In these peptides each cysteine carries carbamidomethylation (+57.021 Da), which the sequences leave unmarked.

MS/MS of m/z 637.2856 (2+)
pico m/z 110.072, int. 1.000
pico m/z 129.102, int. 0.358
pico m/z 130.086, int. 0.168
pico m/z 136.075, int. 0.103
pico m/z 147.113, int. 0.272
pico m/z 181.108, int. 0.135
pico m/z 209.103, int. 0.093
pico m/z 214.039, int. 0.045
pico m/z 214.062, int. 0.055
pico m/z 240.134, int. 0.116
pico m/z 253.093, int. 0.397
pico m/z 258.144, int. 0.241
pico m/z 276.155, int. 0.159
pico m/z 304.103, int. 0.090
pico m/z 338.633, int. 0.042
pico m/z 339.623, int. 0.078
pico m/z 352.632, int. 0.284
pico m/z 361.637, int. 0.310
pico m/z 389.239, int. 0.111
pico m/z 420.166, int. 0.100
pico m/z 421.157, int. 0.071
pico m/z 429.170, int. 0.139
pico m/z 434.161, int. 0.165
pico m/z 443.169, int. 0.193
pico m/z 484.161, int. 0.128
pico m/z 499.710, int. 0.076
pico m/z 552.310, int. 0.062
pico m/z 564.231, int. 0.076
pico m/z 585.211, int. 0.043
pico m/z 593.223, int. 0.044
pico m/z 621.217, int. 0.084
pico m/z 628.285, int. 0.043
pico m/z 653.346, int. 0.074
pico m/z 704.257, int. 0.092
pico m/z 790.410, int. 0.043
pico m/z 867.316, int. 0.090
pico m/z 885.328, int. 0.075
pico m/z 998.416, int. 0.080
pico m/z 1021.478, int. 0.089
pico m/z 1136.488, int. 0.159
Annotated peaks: 147.11: y1; 276.16: y2; 389.24: y3; 653.35: y5; 790.41: y6; 1021.48: y8; 253.09: b2; 484.16: b4; 621.22: b5; 361.64: b6++; 885.33: b7; 443.17: b7++; 998.42: b8; 499.71: b8++; 564.23: b9++; 129.10: y1-H2O; 130.09: y1-NH3; 258.14: y2-H2O; 704.26: b6-H2O; 352.63: b6-H2O++; 867.32: b7-H2O; 434.16: b7-H2O++; 593.22: a5; 628.29: p-H2O++; 181.11: int(AH-CO); 209.10: int(AH); 110.07: imm. H; 136.08: imm. Y
Top hit: HDCAHTYLEK - almost certain
Formula: C54H80N16O18S | Mass error: +0.7 ppm | Share of listed intensity explained: 83% | Cleavages seen: 7 of 9 | Protein match: Ras GTPase-activating-like protein IQGAP1 (DPMN_106592, A0A9D4K591) | Location: 780-789 | Taxon: Dreissena polymorpha | Measured neutral mass: 1272.557 Da | Order not shown by the fragments: H1-D2, C3-A4

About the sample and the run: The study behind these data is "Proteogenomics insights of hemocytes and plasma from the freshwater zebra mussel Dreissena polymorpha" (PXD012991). The sample was obtained from Dreissena polymorpha. Digestion enzyme: trypsin. Instrument used: Q Exactive.